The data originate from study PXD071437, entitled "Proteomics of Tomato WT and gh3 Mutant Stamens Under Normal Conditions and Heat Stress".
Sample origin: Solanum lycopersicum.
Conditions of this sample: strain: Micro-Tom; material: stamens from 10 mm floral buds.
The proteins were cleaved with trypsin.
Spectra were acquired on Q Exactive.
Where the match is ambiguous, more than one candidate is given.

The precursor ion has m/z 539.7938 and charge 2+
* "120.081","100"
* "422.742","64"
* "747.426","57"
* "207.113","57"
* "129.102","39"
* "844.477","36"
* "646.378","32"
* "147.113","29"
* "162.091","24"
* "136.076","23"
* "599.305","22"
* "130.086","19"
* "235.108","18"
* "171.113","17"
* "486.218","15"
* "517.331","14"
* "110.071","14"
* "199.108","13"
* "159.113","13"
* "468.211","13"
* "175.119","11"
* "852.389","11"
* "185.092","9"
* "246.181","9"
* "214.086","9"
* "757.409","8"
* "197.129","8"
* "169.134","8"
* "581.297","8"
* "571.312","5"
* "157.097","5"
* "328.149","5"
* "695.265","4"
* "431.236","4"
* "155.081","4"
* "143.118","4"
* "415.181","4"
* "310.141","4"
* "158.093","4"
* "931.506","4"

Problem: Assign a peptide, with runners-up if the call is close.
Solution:
#1 FSPTESALVK, firm, 99%

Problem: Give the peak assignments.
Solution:
120.08: F immonium
422.74: y8^2+
747.43: y7
207.11: a2
129.10: y1-18
844.48: y8
646.38: y6
147.11: y1
599.31: internal PTESAL
130.09: y1-17
235.11: b2
171.11: internal PT-28
486.22: internal PTESA
517.33: y5
199.11: internal PT
185.09: internal SP
246.18: y2
157.10: internal SP-28
328.15: internal PTE
415.18: internal SPTE
310.14: internal PTE-18
931.51: y9

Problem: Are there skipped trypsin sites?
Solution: No.

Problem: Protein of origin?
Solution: Beta-glucosidase (LOC101256510, A0A3Q7EAX7), residues 319 to 328.

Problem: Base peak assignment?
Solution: The ion F immonium accounts for m/z 120.081: the immonium ion of phenylalanine.